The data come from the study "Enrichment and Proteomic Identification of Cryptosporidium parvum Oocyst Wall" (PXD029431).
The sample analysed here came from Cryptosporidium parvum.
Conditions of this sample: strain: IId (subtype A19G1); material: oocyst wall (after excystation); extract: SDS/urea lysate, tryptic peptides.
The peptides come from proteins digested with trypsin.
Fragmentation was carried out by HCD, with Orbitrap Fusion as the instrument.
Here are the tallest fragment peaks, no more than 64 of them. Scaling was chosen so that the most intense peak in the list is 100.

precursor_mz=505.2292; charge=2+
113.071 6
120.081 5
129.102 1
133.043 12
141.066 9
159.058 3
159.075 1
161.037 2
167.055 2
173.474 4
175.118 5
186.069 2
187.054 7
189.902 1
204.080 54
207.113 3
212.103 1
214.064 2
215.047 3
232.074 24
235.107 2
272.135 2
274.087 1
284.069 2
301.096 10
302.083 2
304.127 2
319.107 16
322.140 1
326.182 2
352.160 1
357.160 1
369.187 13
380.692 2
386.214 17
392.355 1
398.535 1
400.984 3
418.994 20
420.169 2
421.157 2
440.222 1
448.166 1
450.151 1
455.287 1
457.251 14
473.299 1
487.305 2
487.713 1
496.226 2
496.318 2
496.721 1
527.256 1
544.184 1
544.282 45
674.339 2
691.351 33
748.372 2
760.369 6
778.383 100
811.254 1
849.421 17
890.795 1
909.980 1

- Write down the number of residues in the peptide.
  The peptide has 9 residues.

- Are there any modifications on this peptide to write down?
  Yes, it has carbamidomethylation on C1.

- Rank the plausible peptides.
  C(+57.02)ASFSAPNR
Confidence: confident
Competing matches: none found

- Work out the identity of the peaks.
  778.383 -> y7, 204.080 -> a2, 544.282 -> y5, 691.351 -> y6, 232.074 -> b2, 386.214 -> y3, 849.421 -> y8, 319.107 -> b3, 457.251 -> y4, 369.187 -> y3-NH3, 133.043 -> a1, 301.096 -> b3-H2O, 141.066 -> AS-H2O internal, 760.369 -> y7-H2O, 175.118 -> y1, 120.081 -> imm F, 207.113 -> SF-CO internal, 496.226 -> p-H2O++, 272.135 -> y2-NH3, 235.107 -> SF internal, 380.692 -> y7-H2O++, 214.064 -> b2-H2O, 304.127 -> SFS-H2O internal, 440.222 -> y4-NH3, 527.256 -> y5-NH3, 322.140 -> SFS internal, 212.103 -> PN internal, 159.075 -> AS internal, 448.166 -> b4-H2O